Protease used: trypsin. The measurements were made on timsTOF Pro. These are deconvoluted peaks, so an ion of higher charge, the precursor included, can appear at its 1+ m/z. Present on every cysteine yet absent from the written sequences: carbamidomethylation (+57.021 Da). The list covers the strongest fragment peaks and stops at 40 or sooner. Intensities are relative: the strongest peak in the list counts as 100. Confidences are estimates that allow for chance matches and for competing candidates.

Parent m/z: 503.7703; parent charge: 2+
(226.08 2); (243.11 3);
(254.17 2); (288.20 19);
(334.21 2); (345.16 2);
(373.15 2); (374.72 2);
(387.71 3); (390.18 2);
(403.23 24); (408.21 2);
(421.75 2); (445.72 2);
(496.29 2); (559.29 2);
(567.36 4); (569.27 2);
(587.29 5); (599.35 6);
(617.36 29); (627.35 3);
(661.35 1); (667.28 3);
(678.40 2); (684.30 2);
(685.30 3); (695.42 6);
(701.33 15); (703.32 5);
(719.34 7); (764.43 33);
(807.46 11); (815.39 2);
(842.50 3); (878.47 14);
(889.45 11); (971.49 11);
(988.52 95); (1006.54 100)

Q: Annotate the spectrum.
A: 288.20: y2+, 403.23: y3+, 617.36: y4+, 764.43: y5+, 878.47: y6+, 243.11: b2+, 390.18: b3+, 719.34: b5+, 599.35: y4-H2O+, 226.08: b2-NH3+, 373.15: b3-NH3+, 587.29: b4-NH3+, 701.33: b5-H2O+, 815.39: b6-NH3+, 1006.54: precursor+

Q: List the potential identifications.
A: QNFK[hydroxyisobutyryl]DLR
Estimated probability: 0.90

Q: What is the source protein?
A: Major vault protein (Mvp, Q9EQK5), residues 233 to 239.

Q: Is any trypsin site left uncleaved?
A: Count: 0.

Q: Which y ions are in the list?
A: y2, y3, y4, y5 and y6.

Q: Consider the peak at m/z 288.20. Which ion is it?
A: It is y2+ at m/z 288.20: the last 2 residues (LR), charge 1+.